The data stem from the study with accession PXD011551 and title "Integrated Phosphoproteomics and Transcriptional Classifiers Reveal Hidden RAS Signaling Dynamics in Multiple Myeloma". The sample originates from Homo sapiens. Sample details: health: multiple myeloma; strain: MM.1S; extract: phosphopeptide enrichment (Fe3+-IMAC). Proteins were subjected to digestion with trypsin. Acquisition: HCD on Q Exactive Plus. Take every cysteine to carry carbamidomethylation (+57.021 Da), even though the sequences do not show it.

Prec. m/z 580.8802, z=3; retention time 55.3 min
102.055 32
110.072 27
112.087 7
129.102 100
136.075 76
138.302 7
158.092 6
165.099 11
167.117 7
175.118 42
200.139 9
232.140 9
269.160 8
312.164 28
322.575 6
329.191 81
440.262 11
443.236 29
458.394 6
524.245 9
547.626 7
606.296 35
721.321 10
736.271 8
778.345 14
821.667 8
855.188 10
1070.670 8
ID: KAS(ph)GS(ph)ENEGDYNPGR (99%)
Elemental formula: C63H99N21O33P2 | Calculated mass: 1739.6189 Da | Intensity explained: 66% | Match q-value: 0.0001 | Organism: Homo sapiens | Measured neutral mass: 1739.619 Da | Order not fixed by the main ion series: K1-A2, S3-E8
Assignments: imm(E) at 102.055; imm(R-NH3) at 112.087; imm(Y) at 136.075; y1-NH3 at 158.092; y3(2+) at 165.099; y1 at 175.118; b2 at 200.139; y2 at 232.140; b3-H3PO4 at 269.160; y3-NH3 at 312.164; y3 at 329.191; y4 at 443.236; y5 at 606.296; y6 at 721.321; b7-H3PO4 at 736.271; y7 at 778.345